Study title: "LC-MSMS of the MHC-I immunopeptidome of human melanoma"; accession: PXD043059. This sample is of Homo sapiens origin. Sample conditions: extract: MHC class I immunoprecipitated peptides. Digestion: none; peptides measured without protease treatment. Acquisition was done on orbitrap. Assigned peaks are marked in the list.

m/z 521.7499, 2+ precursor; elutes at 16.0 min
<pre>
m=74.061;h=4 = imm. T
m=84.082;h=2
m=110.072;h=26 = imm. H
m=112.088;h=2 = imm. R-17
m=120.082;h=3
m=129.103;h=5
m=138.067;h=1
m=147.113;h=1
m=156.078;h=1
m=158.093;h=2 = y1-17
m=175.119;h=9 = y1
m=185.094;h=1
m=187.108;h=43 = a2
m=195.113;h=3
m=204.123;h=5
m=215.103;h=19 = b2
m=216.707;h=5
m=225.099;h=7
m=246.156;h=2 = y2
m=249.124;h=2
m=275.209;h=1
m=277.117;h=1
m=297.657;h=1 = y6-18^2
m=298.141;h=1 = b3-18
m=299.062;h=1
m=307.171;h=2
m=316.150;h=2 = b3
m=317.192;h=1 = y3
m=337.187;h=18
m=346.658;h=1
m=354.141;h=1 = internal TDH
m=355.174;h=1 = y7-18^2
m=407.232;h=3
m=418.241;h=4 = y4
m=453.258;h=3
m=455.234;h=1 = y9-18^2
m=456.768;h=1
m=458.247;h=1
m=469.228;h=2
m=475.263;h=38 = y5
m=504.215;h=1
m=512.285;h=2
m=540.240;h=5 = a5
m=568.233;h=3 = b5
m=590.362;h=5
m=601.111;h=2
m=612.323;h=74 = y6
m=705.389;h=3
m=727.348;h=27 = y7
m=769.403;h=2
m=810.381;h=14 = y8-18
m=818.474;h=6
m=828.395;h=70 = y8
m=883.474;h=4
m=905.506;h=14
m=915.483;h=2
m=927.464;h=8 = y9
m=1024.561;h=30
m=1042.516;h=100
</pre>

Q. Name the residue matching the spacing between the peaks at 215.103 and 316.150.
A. Gap 101.047: threonine (T), residue mass 101.048.

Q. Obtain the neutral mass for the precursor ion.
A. 1041.485 Da; that is (m/z − 1.00728) times 2.

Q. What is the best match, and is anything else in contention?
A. DVTDHGTAAR [0.99]
Looks chimeric with: HSIDKVTSR/2 at m/z 521.79, with b2 225.099, y5 590.362, y6 705.389, y7 818.474, y8 905.506